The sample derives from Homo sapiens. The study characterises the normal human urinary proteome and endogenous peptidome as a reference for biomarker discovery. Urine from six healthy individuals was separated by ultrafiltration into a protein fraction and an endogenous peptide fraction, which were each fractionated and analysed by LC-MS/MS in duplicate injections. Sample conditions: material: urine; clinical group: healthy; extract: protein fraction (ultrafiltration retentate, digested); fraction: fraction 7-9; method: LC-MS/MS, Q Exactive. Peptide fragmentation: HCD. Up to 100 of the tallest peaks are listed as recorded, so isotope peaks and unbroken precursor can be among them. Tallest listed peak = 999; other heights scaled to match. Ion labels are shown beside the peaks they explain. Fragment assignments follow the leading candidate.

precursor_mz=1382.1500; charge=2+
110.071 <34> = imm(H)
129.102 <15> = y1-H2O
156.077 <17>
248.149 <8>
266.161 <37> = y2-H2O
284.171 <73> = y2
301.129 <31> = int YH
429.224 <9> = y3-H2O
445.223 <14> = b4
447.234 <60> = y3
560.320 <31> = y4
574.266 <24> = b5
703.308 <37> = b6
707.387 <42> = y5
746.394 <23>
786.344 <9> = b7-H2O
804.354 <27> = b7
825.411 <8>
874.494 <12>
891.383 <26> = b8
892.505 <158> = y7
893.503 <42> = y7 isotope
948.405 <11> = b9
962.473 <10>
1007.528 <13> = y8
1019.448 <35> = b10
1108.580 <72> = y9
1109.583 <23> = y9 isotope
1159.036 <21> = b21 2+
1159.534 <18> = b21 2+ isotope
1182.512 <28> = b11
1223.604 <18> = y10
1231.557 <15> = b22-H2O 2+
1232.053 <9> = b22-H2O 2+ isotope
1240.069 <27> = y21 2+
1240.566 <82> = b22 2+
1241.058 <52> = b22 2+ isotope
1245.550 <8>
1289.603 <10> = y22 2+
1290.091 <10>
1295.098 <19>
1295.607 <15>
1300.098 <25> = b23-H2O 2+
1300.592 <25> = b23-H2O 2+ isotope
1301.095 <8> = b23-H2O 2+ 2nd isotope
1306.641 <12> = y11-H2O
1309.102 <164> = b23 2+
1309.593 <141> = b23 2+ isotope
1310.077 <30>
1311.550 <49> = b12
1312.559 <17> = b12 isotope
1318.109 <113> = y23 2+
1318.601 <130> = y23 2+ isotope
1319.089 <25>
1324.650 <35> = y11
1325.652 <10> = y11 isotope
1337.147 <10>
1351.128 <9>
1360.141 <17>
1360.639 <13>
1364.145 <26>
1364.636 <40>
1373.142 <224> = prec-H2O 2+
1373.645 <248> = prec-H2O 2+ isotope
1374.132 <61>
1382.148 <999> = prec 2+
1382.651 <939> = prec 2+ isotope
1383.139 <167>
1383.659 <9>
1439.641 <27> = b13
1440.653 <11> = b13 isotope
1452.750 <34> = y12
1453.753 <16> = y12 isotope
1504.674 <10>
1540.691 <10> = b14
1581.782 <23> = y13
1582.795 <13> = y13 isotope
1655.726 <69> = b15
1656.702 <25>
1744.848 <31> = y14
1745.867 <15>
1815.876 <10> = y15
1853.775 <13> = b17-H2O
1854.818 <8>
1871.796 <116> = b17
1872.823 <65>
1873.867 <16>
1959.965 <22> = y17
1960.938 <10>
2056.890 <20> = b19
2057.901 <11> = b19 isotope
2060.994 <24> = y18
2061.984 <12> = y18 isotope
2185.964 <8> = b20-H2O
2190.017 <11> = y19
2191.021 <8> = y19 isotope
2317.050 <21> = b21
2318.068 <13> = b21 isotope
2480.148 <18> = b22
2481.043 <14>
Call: KGVC(cam)EETSGAYEKTDTDGKFLYHK [almost certain, 99%]
Modified residues: carbamidomethylation on C4
Calculated mass: 2762.2858 Da
Mass error: -0.1 ppm
Cleavages seen: 22 of 23
Observed mass: 2762.285 Da
Order not shown by the fragments: G18-K19